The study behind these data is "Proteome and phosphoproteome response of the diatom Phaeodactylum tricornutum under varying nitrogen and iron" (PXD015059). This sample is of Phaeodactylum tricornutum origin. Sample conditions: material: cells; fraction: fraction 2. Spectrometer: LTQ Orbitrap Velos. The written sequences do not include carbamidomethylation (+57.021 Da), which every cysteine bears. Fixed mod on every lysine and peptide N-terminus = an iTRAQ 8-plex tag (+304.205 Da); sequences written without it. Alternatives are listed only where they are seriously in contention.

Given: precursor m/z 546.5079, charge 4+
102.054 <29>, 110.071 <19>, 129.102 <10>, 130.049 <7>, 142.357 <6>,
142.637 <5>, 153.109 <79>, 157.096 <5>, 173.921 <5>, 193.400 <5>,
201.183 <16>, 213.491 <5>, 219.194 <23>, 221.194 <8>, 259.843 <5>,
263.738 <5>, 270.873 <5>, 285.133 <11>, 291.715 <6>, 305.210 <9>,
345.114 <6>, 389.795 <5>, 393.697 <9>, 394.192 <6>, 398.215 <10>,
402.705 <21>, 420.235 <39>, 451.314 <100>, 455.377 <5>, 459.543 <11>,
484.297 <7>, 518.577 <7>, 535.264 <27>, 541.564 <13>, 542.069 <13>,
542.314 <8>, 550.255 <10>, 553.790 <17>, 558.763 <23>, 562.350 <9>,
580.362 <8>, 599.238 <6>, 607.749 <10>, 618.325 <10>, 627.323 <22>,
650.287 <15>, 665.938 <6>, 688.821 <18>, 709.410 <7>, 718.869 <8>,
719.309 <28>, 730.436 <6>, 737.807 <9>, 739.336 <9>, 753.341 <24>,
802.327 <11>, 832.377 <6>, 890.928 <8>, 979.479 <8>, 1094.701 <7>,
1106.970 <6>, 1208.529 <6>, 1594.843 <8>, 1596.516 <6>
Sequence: DDDS[Phospho]LFHLM[Oxidation]EEK [99%]
Modifications: phosphorylation on S4 and oxidation on M9
Fragment annotation: imm. E = 102.054 | imm. H = 110.071 | internal FH = 285.133 | intact tag = 305.210 | internal LFH = 398.215 | b1 = 420.235 | y1 = 451.314 | b2 = 535.264 | y10+++ = 550.255 | y6++ = 553.790 | b7-H3PO4++ = 558.763 | y2-H2O = 562.350 | b7++ = 607.749 | y7++ = 627.323 | b3 = 650.287 | b9-H3PO4++ = 688.821 | b4-H3PO4 = 719.309 | b9++ = 737.807 | b10-H3PO4++ = 753.341 | b10++ = 802.327